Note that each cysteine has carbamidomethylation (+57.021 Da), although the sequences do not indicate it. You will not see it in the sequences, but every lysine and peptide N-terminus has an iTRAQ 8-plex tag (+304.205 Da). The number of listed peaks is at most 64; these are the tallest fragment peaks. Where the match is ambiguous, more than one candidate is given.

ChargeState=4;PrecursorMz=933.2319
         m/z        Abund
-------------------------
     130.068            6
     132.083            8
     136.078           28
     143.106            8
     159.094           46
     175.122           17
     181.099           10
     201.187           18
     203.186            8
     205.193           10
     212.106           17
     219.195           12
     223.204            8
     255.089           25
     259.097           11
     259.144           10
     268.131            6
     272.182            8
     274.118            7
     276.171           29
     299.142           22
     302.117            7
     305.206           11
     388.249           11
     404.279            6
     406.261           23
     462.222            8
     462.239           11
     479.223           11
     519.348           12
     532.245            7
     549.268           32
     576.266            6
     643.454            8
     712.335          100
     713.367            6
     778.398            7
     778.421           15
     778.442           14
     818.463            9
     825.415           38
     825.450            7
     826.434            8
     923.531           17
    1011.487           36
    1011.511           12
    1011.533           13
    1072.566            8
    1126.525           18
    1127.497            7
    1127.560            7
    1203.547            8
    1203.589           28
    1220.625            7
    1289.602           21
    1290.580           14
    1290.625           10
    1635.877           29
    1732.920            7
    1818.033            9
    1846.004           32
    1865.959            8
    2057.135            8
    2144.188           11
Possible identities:
1. TIGSDYFDKPLPNSPTVYDWLYSGETR	99%
Modified residues: only the fixed ones | Chemical formula: C157[13C]14H253N39[15N]2O52 | Precursor mass error: +4.3 ppm | Share of listed intensity explained: 65% | Protein's organism: Arachis hypogaea | Precursor neutral mass: 3728.898 Da | Residues whose order the peaks leave open: G3-D5, Y6-D8, P12-N13, P15-V17, G24-E25
Annotated peaks:
136.078,immonium Y
159.094,immonium W
175.122,y1
212.106,int PN
259.144,y2-NH3
274.118,int DW-CO
276.171,y2
302.117,int DW
406.261,b1
462.222,y4
519.348,b2
532.245,y5-NH3
549.268,y5
576.266,int PTVYD
712.335,y6
778.421,b5
818.463,b9^2
825.415,y7
923.531,b11^2
1011.487,y8
1072.566,b14^2
1126.525,y9
1203.589,b8
1289.602,y10
1635.877,b9
1732.920,b10
1818.033,a11
1846.004,b11
2057.135,b13
2144.188,b14

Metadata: The sample is from Arachis hypogaea. For digestion, trypsin was used. Acquisition was done on TripleTOF 5600.